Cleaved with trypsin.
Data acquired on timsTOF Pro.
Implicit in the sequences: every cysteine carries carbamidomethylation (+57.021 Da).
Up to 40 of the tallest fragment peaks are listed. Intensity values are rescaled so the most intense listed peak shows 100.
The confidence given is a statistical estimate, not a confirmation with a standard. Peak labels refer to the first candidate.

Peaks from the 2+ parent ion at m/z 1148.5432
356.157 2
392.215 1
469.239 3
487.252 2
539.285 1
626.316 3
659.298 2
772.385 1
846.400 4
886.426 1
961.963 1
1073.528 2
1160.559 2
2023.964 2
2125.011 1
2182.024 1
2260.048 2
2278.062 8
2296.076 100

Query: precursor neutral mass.
The expression (m/z − 1.00728) × 2 evaluates to 2295.072 Da.

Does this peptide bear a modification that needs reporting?
None to report.

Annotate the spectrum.
ion	m/z
y4+	392.215
y5+ +F	539.285
y6+ +S	626.316
y8+ +GY	846.400
y11+ +GGL	1073.528
y12+ +S	1160.559
y19++	961.963
y20+ +T	2023.964
y21+ +T	2125.011
y22+ +G	2182.024
b5+	487.252
b7+ +GD	659.298
b8+ +L	772.385
b9+ +N	886.426
b4-H2O+	356.157
b5-H2O+	469.239
precursor+	2296.076

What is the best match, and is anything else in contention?
NGTTIGDLNSYSGGLGYSFGSTK
P(correct): 99%
Alternatives: n/a

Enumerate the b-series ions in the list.
b5, b7, b8 and b9.

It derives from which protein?
Long-chain fatty acid transport protein (SAMN05444388_102519, A0A1M5JH20), residues 437 to 459.

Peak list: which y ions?
y4, y5, y6, y8, y11, y12, y19, y20, y21 and y22.

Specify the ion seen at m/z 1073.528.
The peak at m/z 1073.528 is the ion y11+, which here means the last 11 residues (GGLGYSFGSTK), charge 1+.